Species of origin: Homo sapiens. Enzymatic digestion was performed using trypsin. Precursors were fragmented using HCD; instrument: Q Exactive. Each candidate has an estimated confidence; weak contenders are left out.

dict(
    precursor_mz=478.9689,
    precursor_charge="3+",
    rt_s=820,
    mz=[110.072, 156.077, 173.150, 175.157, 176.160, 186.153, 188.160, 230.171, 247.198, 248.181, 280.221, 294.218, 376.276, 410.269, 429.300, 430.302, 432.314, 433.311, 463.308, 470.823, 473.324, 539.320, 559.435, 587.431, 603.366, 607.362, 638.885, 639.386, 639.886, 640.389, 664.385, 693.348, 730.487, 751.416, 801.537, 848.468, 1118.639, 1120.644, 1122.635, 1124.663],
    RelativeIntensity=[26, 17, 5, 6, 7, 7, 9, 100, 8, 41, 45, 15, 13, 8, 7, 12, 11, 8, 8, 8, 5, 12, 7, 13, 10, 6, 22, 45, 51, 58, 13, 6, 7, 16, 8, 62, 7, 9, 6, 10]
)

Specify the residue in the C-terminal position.
Residue: lysine (K).

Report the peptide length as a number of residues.
A total of 8 residues.

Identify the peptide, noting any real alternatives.
[TMT6plex]-K[TMT6plex]PSGGSSK[TMT6plex]
Reliability: high, 99%

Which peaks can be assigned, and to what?
230.171 intact tag | 294.218 b1++ | 376.276 y1 | 463.308 y2 | 559.435 a1 | 587.431 b1 | 607.362 y4 | 664.385 y5 | 751.416 y6 | 848.468 y7

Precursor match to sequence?
Error in ppm: +2.6 (calculated m/z 478.9676).

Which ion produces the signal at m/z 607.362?
The peak at m/z 607.362 is assigned to y4, which represents the last 4 residues (GSSK), charge 1+.